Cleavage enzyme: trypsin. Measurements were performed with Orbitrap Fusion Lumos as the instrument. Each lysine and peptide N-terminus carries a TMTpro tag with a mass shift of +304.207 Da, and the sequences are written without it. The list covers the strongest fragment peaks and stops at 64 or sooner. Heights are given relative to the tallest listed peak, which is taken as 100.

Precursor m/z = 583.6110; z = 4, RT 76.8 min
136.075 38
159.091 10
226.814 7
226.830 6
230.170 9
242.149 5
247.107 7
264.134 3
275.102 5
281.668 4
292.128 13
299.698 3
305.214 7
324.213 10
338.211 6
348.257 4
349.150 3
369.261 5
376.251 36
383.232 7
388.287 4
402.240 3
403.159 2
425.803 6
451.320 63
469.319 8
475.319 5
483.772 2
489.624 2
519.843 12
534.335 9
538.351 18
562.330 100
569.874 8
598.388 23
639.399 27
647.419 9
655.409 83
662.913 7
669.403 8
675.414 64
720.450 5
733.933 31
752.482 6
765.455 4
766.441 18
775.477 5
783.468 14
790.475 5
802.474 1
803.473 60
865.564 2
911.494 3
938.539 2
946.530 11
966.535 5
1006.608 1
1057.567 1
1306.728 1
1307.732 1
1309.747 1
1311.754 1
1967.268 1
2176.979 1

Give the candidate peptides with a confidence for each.
KLSTQWNLLTSK
Chance of being right: 0.99

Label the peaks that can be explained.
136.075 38 ?
159.091 10 imm(W)
226.814 7 ?
226.830 6 ?
230.170 9 ?
242.149 5 ?
247.107 7 ?
264.134 3 ?
275.102 5 ?
281.668 4 ?
292.128 13 ?
299.698 3 ?
305.214 7 tag ion
324.213 10 ?
338.211 6 ?
348.257 4 ?
349.150 3 ?
369.261 5 b1^2
376.251 36 ?
383.232 7 ?
388.287 4 ?
402.240 3 ?
403.159 2 ?
425.803 6 b2^2
451.320 63 y1
469.319 8 b3^2
475.319 5 ?
483.772 2 ?
489.624 2 ?
519.843 12 b4^2
534.335 9 ?
538.351 18 y2
562.330 100 ?
569.874 8 ?
598.388 23 ?
639.399 27 y3
647.419 9 ?
655.409 83 ?
662.913 7 ?
669.403 8 ?
675.414 64 ?
720.450 5 ?
733.933 31 b7^2
752.482 6 y4
765.455 4 ?
766.441 18 ?
775.477 5 ?
783.468 14 ?
790.475 5 b8^2
802.474 1 ?
803.473 60 ?
865.564 2 y5
911.494 3 ?
938.539 2 ?
946.530 11 ?
966.535 5 ?
1006.608 1 ?
1057.567 1 ?
1306.728 1 ?
1307.732 1 ?
1309.747 1 ?
1311.754 1 ?
1967.268 1 ?
2176.979 1 ?
Looks chimeric with: AWIQYQGFK (3+), giving b2 562.330, y2 598.388, y3 655.409, b3 675.414, y4 783.468, b4 803.473, y5 946.530, b5 966.535